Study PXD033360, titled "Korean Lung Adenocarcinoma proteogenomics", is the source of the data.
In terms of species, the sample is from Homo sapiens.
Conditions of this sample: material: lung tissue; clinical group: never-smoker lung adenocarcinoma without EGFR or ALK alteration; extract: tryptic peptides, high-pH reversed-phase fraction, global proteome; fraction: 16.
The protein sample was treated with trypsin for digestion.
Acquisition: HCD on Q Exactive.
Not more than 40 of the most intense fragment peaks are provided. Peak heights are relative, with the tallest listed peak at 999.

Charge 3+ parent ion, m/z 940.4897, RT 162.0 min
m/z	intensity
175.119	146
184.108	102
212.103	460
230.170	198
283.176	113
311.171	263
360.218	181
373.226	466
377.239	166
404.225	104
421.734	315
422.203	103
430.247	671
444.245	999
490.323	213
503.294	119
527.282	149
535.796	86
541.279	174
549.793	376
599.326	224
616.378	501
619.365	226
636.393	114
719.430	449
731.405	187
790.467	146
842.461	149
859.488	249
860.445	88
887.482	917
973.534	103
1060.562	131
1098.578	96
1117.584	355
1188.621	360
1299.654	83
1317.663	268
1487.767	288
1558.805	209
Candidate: (tmt)-FLEM(ox)ANPNVAGLEAGSIEDIVTQR - confident
Calculated monoisotopic mass: 2818.4374 Da
Share of listed intensity explained: 48%
Bonds covered: 16 of 23
Source protein: Microtubule-actin cross-linking factor 1, isoforms 1/2/3/4/5 (MACF1, Q9UPN3)
Observed mass: 2818.447 Da
Fragment annotation:
y1 175.119
intact tag 230.170
internal PNV 311.171
b1 377.239
y3 404.225
b2 490.323
y4 503.294
y5 616.378
b3 619.365
y6 731.405
y7 860.445
b6-CH4SO 887.482
y8 973.534
y9 1060.562
b8-CH4SO 1098.578
y10 1117.584
y11 1188.621
y12-H2O 1299.654
y12 1317.663
y14 1487.767
y15 1558.805